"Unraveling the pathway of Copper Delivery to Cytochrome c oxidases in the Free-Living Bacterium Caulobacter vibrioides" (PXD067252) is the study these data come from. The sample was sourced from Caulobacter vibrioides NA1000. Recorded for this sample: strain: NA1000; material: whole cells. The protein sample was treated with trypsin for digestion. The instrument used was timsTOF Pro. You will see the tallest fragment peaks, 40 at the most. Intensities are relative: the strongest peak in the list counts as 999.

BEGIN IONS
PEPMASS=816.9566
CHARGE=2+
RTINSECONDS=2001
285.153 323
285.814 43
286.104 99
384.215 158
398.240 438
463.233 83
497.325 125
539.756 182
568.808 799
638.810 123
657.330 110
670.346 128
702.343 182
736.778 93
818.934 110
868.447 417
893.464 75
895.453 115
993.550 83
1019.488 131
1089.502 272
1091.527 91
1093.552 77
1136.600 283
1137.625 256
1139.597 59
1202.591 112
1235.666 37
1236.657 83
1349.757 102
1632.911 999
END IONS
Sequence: NAVIVPVGSKGGFYPK, 60%
Assignments:
1136.60  y11
568.81  y11^2
1235.67  y12
285.15  b3
398.24  b4